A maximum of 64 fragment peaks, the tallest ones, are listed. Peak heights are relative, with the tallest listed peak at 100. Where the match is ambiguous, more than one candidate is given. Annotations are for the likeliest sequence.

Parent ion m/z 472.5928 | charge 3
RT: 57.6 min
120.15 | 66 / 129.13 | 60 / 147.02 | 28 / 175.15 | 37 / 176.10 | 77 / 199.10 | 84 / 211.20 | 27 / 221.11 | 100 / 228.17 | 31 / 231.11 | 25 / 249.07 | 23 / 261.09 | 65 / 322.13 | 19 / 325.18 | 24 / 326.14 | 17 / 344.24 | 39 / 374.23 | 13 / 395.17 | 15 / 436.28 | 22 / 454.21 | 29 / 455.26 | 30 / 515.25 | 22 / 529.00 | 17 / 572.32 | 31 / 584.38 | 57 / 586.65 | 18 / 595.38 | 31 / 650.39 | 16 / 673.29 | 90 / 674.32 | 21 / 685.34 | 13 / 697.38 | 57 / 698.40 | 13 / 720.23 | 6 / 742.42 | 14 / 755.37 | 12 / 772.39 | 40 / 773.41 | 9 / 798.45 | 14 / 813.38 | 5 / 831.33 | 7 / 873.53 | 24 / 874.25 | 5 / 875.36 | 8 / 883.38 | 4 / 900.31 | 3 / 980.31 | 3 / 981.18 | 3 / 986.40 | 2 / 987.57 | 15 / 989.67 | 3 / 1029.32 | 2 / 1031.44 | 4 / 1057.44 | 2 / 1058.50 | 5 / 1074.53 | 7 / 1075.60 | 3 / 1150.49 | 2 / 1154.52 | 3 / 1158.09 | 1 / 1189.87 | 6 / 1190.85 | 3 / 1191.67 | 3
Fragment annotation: 175.15 -> y1; 322.13 -> y2; 572.32 -> y4; 673.29 -> y5; 772.39 -> y6; 873.53 -> y7; 987.57 -> y8; 1074.53 -> y9; 595.38 -> y10++; 755.37 -> y6-NH3; 529.00 -> y9-H2O++; 325.18 -> b3-NH3; 199.10 -> a2; 515.25 -> a5; 120.15 -> F immonium; 674.32 -> y5 isotope; 773.41 -> y6 isotope; 1075.60 -> y9 isotope
Top hit: LLDSNTVTHLFR
Reliability: secure
Other candidates: -
Molecular formula: C63H102N18O19 | Error: -0.2 ppm | Bond coverage: 9 of 11 | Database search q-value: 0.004 | From protein: Proteasome subunit alpha type (psma6.L, Q6AZR7) | Protein positions: 60-71 | Residues the ladder does not order: H9-L10

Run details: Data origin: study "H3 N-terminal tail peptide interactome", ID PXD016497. Material from Xenopus laevis was analysed. The study asks why the histone variant H3.3, and in particular its serine 31, is required for Xenopus gastrulation. Biotinylated H3.3 N-terminal tail peptides (wild type, S31A, phospho-mimic S31D) were used as baits in pull-downs from interphase or mitotic Xenopus egg extracts to identify proteins attracted or repelled by the S31 change. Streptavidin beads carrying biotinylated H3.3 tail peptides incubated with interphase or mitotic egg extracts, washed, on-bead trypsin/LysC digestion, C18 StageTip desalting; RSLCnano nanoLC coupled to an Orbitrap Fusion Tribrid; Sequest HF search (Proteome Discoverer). Experimental condition: material: egg extract; extract: biotinylated H3.3 N-terminal tail peptide pull-down, streptavidin beads. The protein sample was treated with trypsin for digestion. These are HCD spectra. The fragment scans are low resolution (about ±0.5 m/z).